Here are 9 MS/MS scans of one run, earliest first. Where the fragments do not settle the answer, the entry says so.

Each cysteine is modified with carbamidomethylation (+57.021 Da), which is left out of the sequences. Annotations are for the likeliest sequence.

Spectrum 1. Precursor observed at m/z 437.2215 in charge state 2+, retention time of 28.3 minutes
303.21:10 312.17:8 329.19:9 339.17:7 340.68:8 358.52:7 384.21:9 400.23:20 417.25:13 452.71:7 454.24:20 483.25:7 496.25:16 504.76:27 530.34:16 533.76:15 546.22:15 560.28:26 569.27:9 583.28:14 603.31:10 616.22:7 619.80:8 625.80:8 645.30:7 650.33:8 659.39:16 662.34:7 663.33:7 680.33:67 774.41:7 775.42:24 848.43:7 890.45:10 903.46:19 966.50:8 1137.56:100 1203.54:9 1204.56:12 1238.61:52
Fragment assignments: no assignments
Putative peptide: unknown

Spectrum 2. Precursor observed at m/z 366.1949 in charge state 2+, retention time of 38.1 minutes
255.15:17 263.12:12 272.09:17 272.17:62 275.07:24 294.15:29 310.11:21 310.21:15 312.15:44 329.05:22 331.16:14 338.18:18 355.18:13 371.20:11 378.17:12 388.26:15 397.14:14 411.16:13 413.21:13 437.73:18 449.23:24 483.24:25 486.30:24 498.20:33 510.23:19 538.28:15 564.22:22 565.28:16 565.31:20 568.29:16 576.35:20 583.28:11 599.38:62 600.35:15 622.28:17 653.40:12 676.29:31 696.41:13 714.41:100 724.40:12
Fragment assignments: no assignments
Putative peptide: unknown

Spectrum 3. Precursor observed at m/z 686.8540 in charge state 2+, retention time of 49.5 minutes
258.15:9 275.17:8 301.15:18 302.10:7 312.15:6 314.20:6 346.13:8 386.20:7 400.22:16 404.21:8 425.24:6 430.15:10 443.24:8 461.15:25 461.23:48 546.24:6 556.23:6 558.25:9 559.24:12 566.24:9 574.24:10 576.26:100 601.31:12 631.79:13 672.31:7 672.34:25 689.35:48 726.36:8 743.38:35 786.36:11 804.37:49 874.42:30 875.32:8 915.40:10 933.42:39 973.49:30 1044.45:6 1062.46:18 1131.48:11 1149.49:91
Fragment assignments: no assignments
Putative peptide: unknown

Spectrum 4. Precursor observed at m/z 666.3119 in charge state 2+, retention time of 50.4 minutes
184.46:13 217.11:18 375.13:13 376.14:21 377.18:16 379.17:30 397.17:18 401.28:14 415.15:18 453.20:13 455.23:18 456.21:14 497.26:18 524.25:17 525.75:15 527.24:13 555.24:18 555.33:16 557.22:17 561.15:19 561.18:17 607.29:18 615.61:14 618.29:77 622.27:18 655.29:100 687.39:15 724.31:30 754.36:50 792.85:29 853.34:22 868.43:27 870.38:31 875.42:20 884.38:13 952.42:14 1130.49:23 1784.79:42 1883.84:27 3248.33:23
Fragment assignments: no assignments
Putative peptide: not identified

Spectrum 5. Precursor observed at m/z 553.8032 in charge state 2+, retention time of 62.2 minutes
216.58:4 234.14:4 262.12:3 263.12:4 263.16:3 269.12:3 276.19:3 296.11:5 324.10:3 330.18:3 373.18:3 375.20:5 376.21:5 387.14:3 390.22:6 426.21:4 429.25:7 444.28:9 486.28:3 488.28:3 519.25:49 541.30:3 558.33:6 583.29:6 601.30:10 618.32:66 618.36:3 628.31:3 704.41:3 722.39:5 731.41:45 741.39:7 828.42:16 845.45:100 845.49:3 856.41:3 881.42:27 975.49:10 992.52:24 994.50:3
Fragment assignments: no assignments
Putative peptide: not identified

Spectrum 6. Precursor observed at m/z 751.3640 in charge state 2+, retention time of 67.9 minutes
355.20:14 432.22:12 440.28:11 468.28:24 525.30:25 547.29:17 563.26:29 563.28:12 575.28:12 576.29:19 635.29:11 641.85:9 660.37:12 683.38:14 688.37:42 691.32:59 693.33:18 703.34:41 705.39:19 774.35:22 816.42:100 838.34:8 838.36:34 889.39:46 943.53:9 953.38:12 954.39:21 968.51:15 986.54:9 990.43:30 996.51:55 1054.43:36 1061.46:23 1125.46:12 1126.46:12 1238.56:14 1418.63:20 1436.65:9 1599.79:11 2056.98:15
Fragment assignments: no assignments
Putative peptide: unknown

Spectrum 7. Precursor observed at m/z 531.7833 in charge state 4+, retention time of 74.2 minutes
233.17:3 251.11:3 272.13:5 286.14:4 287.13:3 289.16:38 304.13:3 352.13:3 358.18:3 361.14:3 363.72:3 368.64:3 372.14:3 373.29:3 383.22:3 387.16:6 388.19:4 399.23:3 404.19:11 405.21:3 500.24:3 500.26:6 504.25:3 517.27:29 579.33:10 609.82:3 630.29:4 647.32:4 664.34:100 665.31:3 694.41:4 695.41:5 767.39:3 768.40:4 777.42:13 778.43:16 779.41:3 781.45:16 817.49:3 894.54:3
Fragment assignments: no assignments
Putative peptide: no reliable match
A peptide near this m/z would explain some peaks: GDLLFLDNR, charge 2, m/z 531.78; its peaks: b3 286.14, y2 289.16, b4 399.23, y3 404.19, y4 517.27, y5 664.34

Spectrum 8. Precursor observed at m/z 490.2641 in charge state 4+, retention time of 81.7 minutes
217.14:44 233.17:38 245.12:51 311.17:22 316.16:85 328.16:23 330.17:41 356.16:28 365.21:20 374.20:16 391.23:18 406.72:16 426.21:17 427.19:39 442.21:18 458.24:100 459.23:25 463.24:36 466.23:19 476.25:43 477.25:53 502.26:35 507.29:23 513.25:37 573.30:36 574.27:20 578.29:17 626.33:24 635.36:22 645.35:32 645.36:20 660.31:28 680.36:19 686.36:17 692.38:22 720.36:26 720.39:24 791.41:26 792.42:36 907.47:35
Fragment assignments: no assignments
Putative peptide: unidentified

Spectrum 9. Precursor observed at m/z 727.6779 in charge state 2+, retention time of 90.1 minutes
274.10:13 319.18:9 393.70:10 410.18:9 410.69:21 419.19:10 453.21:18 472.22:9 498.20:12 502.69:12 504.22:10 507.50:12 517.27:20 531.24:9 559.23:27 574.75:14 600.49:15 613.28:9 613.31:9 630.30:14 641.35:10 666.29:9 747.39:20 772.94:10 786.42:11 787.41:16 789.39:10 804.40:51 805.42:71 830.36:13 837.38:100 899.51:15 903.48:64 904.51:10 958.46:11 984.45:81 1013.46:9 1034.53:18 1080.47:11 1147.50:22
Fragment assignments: no assignments
Putative peptide: unknown

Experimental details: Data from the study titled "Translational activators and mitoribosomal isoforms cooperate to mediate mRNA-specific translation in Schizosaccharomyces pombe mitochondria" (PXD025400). Material from Schizosaccharomyces pombe 927 was analysed. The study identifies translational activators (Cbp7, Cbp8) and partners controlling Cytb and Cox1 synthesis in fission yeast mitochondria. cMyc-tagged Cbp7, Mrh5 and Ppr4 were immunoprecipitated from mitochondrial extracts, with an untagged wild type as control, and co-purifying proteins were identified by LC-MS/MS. Proteins were proteolysed with trypsin. What were the spectra measured on? timsTOF Pro.